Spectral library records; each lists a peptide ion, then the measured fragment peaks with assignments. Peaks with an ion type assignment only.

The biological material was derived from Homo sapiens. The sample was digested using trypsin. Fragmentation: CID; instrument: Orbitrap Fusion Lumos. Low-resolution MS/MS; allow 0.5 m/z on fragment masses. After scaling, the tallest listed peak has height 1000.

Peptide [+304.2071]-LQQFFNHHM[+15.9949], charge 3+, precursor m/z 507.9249
165.94=42 y1
273.62=149 b2^2
303.19=57 y2
337.70=117 b3^2
351.17=108 y5^2
411.16=145 b4^2
418.23=307 b1
419.32=39 b1+i
424.67=120 y6^2
440.11=106 y3
488.69=94 y7^2
502.13=1000 prec-18^3
546.22=309 b2
547.13=33 b2+i
554.15=196 y4
555.12=26 y4+i
610.37=116 b7^2
674.35=456 b3
675.47=54 b3+i
678.99=428 b8^2
701.29=577 y5
821.52=141 b4
848.26=219 y6
849.23=54 y6+i
Chance of being right: 95%

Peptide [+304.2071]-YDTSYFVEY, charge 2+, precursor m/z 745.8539
293.04=246 y2-18
311.14=162 y2
410.10=110 y3
557.16=147 y4
684.39=78 b3
720.26=63 y5
736.83=197 prec-18^2
771.31=136 b4
789.28=229 y6-18
807.27=47 y6
934.43=529 b5
1081.49=489 b6
1082.56=44 b6+i
1180.49=1000 b7
1181.59=87 b7+i
1309.52=54 b8
Chance of being right: 99%

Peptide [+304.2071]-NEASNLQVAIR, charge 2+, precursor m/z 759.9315
419.31=205 b1
548.21=320 b2
619.25=274 b3
706.37=92 b4
750.94=1000 prec-18^2
820.32=208 b5
900.49=275 y8
971.55=479 y9
1061.63=269 b7
1082.56=64 y10-18
1100.62=249 y10
1160.63=321 b8
1214.55=123 b9-17
1231.57=138 b9
1344.58=533 b10
1345.73=170 b10+i
Chance of being right: 99%

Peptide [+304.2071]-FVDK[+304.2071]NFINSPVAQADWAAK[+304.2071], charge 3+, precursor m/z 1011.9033
451.27=271 y1
522.21=341 y2
593.25=293 y3
666.11=309 b3
680.37=234 b6^2
736.76=447 b7^2
779.32=499 y4
837.39=618 b9^2
894.40=244 y5
935.96=385 b11^2
962.11=143 b12-18^2
965.40=292 y6
971.15=389 b12^2
1034.84=292 b13^2
1070.57=451 b14^2
1093.49=223 y7
1119.27=76 b15-18^2
1119.97=76 b15-17^2
1128.30=1000 b15^2
1164.51=286 y8
1184.65=298 y16^2
1212.65=129 b5
1220.97=183 b16^2
1256.93=612 b17^2
1292.21=449 b18^2
1360.59=364 y10
1361.76=163 y10+i
1447.65=148 y11
1472.79=161 b7
1561.63=159 y12
1586.88=95 b8
1673.73=129 b9
Chance of being right: 99%